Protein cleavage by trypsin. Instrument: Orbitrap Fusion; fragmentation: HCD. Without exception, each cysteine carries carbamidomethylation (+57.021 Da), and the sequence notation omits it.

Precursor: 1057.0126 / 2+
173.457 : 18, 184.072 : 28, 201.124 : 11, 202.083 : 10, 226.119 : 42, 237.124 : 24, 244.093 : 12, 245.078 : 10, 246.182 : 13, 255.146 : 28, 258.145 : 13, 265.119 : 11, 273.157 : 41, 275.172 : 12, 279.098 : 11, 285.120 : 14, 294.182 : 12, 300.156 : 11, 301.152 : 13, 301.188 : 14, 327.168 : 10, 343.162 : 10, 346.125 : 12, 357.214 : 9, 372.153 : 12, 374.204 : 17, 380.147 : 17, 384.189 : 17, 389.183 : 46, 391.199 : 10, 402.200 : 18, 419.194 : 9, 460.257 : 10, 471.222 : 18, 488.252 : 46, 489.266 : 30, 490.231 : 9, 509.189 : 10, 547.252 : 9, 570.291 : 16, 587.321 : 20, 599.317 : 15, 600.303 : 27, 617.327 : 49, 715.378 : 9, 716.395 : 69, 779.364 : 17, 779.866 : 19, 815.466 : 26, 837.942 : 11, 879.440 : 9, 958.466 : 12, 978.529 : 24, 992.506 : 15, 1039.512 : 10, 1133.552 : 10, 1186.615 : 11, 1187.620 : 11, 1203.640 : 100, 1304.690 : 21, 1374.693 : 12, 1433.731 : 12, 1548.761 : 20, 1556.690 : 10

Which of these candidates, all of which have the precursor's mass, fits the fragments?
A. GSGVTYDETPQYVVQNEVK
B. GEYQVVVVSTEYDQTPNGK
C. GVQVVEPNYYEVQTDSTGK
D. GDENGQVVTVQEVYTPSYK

Final answer: A, GSGVTYDETPQYVVQNEVK. How many b and y ions does each candidate match? 13 for A, 0 for B, 0 for C and 0 for D.

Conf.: 0.99
Identified fragments:
1203.640  y(10)
716.395  y(6)
617.327  y(5)
488.252  int(PQYV)
389.183  int(PQY)
226.119  int(PQ)
273.157  a(4)
489.266  y(4)
184.072  b(3)-H2O
600.303  y(5)-NH3
815.466  y(7)
978.529  y(8)
237.124  int(TY-CO)
1304.690  y(11)
587.321  int(PQYVV)
1548.761  y(13)
471.222  int(VQNE)
402.200  b(5)
374.204  a(5)
380.147  int(TYD)
384.189  b(5)-H2O
599.317  y(5)-H2O
258.145  int(GVT)
301.152  b(4)
246.182  y(2)
244.093  int(NE)
1433.731  y(12)
372.153  int(QNE)
346.125  int(DET)
265.119  int(TY)
279.098  int(YD)
201.124  int(VT)
1187.620  y(10)-NH3 iso1
1186.615  y(10)-NH3
509.189  int(TYDE)
391.199  int(QYV)
327.168  int(TPQ)
343.162  int(NEV)
202.083  b(3)
245.078  int(DE)
357.214  y(3)-H2O
490.231  int(TPQY)
547.252  b(6)-H2O
715.378  int(PQYVVQ)